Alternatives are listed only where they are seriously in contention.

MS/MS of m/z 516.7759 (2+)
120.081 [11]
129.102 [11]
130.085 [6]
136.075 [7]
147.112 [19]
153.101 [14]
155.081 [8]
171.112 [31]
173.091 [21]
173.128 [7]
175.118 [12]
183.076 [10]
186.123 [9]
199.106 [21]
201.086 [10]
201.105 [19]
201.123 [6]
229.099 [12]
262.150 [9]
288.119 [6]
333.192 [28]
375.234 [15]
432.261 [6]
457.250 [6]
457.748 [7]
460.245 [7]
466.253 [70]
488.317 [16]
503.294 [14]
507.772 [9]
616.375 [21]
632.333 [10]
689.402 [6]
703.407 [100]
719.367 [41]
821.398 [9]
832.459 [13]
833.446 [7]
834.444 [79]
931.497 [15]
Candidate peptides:
1. TPMSQILSR: good, 90%
Calculated monoisotopic mass: 1031.5434 Da
Precursor mass error: -5.9 ppm
Protein match: HoloCentric chromosome binding Protein (hcp-1, O76447)
Position in protein: 165-173
Species: Caenorhabditis elegans
Neutral mass: 1031.537 Da
Stretches of unproven order: none
Ion assignments: a2 (171.112), int LS-CO (173.128), y1 (175.118), b2 (199.106), int PM-CO (201.105), int LS (201.123), int PM (229.099), y2 (262.150), y3 (375.234), y8-H2O++ (457.250), y8++ (466.253), y4 (488.317), parent-H2O++ (507.772), y5 (616.375), y6 (703.407), y7 (834.444), y8 (931.497)

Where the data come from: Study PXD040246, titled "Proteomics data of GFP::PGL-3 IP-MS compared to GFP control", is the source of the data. The sample under study is from Caenorhabditis elegans. Sample conditions: material: embryos; treatment: heat stress (26 °C); extract: GFP-Trap immunoprecipitation. Digest: trypsin. These are HCD spectra acquired on Orbitrap Exploris 480.